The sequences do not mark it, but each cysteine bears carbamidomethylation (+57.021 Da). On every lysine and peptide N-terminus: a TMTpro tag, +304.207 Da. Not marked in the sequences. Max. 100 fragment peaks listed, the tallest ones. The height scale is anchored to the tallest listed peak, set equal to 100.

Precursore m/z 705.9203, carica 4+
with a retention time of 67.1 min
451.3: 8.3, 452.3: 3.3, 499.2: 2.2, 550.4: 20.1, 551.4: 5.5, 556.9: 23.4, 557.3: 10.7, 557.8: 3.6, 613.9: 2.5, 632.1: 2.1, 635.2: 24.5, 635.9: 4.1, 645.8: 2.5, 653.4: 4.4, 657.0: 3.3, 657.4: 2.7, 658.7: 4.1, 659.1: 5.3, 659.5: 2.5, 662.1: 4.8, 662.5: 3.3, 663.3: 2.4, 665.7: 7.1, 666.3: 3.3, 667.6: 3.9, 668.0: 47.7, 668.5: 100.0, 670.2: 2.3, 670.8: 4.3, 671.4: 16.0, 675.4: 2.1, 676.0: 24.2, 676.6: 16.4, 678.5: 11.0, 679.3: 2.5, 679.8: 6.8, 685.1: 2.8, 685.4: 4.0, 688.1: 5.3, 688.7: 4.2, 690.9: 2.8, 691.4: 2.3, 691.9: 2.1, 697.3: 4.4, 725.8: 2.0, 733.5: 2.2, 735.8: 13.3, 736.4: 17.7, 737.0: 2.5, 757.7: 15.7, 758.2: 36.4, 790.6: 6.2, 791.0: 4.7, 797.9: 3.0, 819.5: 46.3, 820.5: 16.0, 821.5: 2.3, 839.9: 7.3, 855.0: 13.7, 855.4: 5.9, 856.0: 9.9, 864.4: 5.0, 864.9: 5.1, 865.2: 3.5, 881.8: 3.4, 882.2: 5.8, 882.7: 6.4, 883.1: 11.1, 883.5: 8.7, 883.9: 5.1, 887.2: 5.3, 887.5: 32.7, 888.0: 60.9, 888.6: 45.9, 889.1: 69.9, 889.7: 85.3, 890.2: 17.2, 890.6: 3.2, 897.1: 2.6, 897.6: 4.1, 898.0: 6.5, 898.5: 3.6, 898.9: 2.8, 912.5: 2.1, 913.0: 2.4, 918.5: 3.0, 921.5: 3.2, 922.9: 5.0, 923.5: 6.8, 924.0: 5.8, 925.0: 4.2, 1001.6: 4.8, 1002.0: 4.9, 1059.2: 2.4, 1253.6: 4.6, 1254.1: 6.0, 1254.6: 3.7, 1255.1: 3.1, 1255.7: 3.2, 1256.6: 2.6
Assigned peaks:
  451.3 y(1) +K
  550.4 y(2) +V
  819.5 y(5) +PGD
  918.5 y(6) +V
  676.0 y(7)^2 +K
  855.0 y(10)^2 +NED
  556.9 b(4)^2
  678.5 b(6)^2 +NE
  736.4 b(7)^2 +D
  635.2 b(8)^3 +K
  668.5 b(9)^3 +V
  758.2 b(12)^3 +PGD
  551.4 y(2) M+1
  820.5 y(5) M+1
Leading candidate: FLKDNEDKVPGDVK (99%)
Elemental formula: C103[13C]28H214N22[15N]8O36
Matched intensity: 32%
Taxon: Streptomyces formicae
Measured neutral mass: 2819.652 Da

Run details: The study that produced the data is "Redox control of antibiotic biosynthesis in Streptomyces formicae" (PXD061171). The sample material stems from Streptomyces formicae. Conditions of this sample: material: whole-cell biomass; medium: SFM agar; time: 5 days growth. The proteins underwent trypsin digestion. Spectra were recorded on Orbitrap Eclipse using CID fragmentation. Fragment masses are of low resolution, good to about 0.5 m/z.